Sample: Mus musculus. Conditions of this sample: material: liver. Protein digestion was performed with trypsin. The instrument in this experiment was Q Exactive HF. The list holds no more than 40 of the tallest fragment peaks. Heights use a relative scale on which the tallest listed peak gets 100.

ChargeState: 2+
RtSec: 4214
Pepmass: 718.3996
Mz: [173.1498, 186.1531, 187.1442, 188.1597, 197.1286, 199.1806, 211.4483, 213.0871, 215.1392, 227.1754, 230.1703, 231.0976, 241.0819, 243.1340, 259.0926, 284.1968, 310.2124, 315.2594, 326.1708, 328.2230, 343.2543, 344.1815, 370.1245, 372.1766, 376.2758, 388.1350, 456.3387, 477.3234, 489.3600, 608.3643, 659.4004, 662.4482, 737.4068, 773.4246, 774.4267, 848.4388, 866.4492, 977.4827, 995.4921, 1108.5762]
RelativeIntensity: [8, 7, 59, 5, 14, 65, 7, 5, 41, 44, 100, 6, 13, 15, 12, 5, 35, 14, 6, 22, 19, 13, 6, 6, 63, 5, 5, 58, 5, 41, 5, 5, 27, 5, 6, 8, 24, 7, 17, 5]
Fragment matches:
m/z 376.2758: y1+ +K[TMT6plex]
m/z 477.3234: y2+ +T
m/z 608.3643: y3+ +M
m/z 737.4068: y4+ +E
m/z 866.4492: y5+ +E
m/z 995.4921: y6+ +E
m/z 1108.5762: y7+ +L
m/z 227.1754: b2+ +LI
m/z 328.2230: b3+ +T
m/z 848.4388: y5-H2O+
m/z 977.4827: y6-H2O+
m/z 310.2124: b3-H2O+
m/z 199.1806: a2+
m/z 187.1442: internal IT-CO
m/z 197.1286: internal IT-H2O
m/z 215.1392: internal IT
m/z 231.0976: internal EE-CO
m/z 241.0819: internal EE-H2O
m/z 243.1340: internal LE
m/z 259.0926: internal EE
m/z 326.1708: internal TLE-H2O
m/z 344.1815: internal TLE
m/z 370.1245: internal EEE-H2O
m/z 372.1766: internal LEE
m/z 388.1350: internal EEE
m/z 230.1703: whole tag
Possible sequences:
  LITLEEEMTK[TMT6plex] | 99%
PTMs: a TMT 6/10/11-plex tag on K10
Cleavages seen: 8 of 9
Taxon: Mus musculus
Observed mass: 1434.785 Da
Stretches of unproven order: none